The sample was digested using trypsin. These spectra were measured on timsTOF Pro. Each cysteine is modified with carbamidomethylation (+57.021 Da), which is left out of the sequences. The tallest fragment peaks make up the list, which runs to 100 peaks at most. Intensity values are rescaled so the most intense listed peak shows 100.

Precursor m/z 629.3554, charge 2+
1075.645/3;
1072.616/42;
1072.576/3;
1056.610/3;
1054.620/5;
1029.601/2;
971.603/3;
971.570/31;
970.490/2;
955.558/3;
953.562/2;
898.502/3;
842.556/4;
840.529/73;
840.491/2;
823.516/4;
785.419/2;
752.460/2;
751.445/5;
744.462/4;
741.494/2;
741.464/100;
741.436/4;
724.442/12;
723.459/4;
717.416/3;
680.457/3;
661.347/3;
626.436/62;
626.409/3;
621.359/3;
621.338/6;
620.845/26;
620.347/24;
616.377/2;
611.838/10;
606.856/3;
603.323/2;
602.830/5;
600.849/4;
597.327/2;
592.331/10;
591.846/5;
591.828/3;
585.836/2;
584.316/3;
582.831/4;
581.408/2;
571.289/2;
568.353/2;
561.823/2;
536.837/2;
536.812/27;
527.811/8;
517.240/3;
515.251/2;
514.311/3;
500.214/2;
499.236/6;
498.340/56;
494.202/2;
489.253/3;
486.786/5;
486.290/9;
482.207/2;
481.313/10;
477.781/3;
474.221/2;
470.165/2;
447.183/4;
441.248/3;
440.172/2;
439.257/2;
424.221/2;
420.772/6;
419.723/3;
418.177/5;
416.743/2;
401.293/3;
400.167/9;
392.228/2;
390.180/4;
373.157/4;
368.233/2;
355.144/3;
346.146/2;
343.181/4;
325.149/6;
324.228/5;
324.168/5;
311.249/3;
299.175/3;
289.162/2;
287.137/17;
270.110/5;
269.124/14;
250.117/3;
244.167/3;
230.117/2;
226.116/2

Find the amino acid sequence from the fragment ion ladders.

Charge 2+ and m/z 629.3554 put the neutral mass of the precursor at 1256.696 Da.

y ions, from the C-terminus, starting at water plus a proton (19.018):
y ion 401.293: +382.275 = residues not identified by this step
y ion 498.340: +97.047 = P
y ion 626.436: +128.096 = K
y ion 741.464: +115.028 = D
y ion 840.529: +99.065 = V
y ion 971.570: +131.041 = M
y ion 1072.616: +101.046 = T
From: last y ion; to: whole peptide (MH+); difference: 185.09 = possibly A + N, or G + Q (order not shown)

We read the b series from the N-terminus, starting from a proton (1.007):
b ion 287.137: +286.130 = residues not identified by this step
b ion 418.177: +131.040 = M
b ion 517.240: +99.063 = V
b ion 970.490: +453.250 = residues not identified by this step
Gap between the last b ion and the whole peptide (MH+, less water): 269.20 = possibly L/I + R (order not shown)

Joining the ladders at b 970.490 and y 401.293: 113.07 = L/I

These steps get as far as [185.09]TMVDKPL[269.20], leaving the gaps open. Leu and Ile weigh the same, so both are written L.

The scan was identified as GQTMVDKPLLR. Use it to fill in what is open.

GQ weighs 185.080, for the gap of 185.09.
LR weighs 269.185, for the gap of 269.20.
Total: 1256.691 Da calculated, 1256.696 Da from the precursor.

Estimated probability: 99%
Interpreted peaks:
| m/z | ion |
|---|---|
| 269.124 | b3-H2O |
| 270.110 | b3-NH3 |
| 287.137 | b3 |
| 324.228 | internal PLL |
| 346.146 | internal MVD |
| 390.180 | a4 |
| 400.167 | b4-H2O |
| 401.293 | y3 |
| 418.177 | b4 |
| 420.772 | y7²⁺ |
| 477.781 | y8-NH3²⁺ |
| 481.313 | y4-NH3 |
| 486.290 | y8²⁺ |
| 489.253 | a5 |
| 498.340 | y4 |
| 499.236 | b5-H2O |
| 500.214 | b5-NH3 |
| 517.240 | b5 |
| 527.811 | y9-H2O²⁺ |
| 536.812 | y9²⁺ |
| 591.828 | y10-H2O²⁺ |
| 592.331 | y10-NH3²⁺ |
| 600.849 | y10²⁺ |
| 620.347 | parent-H2O²⁺ |
| 620.845 | parent-NH3²⁺ |
| 626.436 | y5 |
| 723.459 | y6-H2O |
| 724.442 | y6-NH3 |
| 741.464 | y6 |
| 823.516 | y7-NH3 |
| 840.529 | y7 |
| 953.562 | y8-H2O |
| 970.490 | b9 |
| 971.570 | y8 |
| 1054.620 | y9-H2O |
| 1072.616 | y9 |